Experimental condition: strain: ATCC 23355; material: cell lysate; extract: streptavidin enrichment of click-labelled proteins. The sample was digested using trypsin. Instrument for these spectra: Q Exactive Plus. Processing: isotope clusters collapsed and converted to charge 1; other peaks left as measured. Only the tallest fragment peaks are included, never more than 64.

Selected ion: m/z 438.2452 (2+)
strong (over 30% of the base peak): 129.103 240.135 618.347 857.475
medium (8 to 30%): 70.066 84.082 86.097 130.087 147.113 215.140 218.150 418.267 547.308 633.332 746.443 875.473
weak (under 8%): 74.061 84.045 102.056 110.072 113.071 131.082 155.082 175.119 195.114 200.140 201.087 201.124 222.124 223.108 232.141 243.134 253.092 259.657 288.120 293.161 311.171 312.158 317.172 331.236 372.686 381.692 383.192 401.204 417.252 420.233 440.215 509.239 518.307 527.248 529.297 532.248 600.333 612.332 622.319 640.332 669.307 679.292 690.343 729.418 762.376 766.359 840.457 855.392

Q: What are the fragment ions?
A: 147.113 -> y1+ +K, 218.150 -> y2+ +A, 331.236 -> y3+ +L, 418.267 -> y4+ +S, 547.308 -> y5+ +E, 618.347 -> y6+ +A, 746.443 -> y7+ +K, 129.103 -> y1-H2O+, 130.087 -> y1-NH3+, 200.140 -> y2-H2O+, 201.124 -> y2-NH3+, 529.297 -> y5-H2O+, 600.333 -> y6-H2O+, 729.418 -> y7-NH3+, 240.135 -> b2-H2O+, 311.171 -> b3-H2O+, 312.158 -> b3-NH3+, 440.215 -> b4-H2O+, 527.248 -> b5-H2O+, 640.332 -> b6-H2O+, 102.056 -> a1+, 201.087 -> internal AE, 288.120 -> internal AES, 401.204 -> internal AESL, 84.045 -> imm(E-H2O), 84.082 -> imm(K-NH3), 86.097 -> imm(L/I)

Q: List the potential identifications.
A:
* EKAESLAK - 0.99